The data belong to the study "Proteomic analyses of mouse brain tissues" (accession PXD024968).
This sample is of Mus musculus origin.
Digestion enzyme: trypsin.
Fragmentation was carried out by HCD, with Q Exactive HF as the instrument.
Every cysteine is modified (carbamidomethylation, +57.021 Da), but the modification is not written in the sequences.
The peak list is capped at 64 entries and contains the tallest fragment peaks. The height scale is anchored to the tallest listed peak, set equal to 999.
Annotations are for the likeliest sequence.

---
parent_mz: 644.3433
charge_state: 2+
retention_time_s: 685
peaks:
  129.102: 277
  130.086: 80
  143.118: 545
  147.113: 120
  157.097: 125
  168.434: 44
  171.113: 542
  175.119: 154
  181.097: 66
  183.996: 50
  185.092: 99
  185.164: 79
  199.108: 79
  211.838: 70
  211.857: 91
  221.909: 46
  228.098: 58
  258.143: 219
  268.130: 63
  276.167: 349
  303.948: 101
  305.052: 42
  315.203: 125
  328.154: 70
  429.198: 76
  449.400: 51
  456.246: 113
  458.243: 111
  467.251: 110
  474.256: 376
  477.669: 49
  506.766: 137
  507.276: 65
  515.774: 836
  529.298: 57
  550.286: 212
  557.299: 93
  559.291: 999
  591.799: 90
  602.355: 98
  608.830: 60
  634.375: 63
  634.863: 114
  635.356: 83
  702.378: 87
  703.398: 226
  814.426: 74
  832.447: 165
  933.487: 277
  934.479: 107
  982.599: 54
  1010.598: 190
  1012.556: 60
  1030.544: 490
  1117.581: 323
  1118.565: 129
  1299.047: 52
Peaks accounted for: 147.11 (y1+); 474.26 (y4+); 602.36 (y5+); 703.40 (y6+); 832.45 (y7+); 933.49 (y8+); 467.25 (y8++); 1030.54 (y9+); 515.77 (y9++); 1117.58 (y10+); 559.29 (y10++); 608.83 (y11++); 171.11 (b2+); 258.14 (b3+); 456.25 (b5+); 814.43 (b8+); 506.77 (b10++); 129.10 (y1-H2O+); 130.09 (y1-NH3+); 458.24 (y8-H2O++); 550.29 (y10-H2O++); 143.12 (a2+); 157.10 (SP-CO internal); 181.10 (PT-H2O internal); 185.09 (SP internal); 199.11 (PT internal); 429.20 (PTET internal)
ID: AVSPTETKPTEK (almost certain, 99%)
Formula: C55H94N14O21
Theoretical neutral mass: 1286.6718 Da
Backbone bonds with an ion: 10 of 11
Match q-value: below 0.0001